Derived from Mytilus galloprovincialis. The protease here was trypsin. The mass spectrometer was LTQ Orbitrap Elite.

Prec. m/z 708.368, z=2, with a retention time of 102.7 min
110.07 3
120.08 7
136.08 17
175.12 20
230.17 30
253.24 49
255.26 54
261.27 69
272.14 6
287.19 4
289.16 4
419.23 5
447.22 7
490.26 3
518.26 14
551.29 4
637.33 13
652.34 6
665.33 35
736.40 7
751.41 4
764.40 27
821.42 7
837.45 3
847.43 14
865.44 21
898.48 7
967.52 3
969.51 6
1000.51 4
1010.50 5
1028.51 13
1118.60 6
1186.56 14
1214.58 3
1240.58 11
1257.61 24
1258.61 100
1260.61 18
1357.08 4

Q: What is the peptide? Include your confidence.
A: [TMT6plex]-GC[Carbamidomethyl]AFVTYVNR
ID confidence: 99%
Could also be: nothing close

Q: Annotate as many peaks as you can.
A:
175.12	y1 +R
289.16	y2 +N
551.29	y4 +YV
652.34	y5 +T
751.41	y6 +V
898.48	y7 +F
969.51	y8 +A
287.19	b1 +[TMT6plex]-G
447.22	b2 +C[Carbamidomethyl]
518.26	b3 +A
665.33	b4 +F
764.40	b5 +V
865.44	b6 +T
1028.51	b7 +Y
272.14	y2-17
847.43	b6-18
1010.50	b7-18
419.23	a2
490.26	a3
637.33	a4
837.45	a6
1000.51	a7
120.08	imm F
136.08	imm Y
230.17	cleaved tag

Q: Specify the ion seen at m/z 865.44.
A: The peak at m/z 865.44 is b6: the first 6 residues (GCAFVT), charge 1+.

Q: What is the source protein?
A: CUG-BP- and ETR3-like factor (MGAL_10B055590, A0A8B6HN67), residues 177 to 186.

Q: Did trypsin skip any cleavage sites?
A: Missed sites: 0.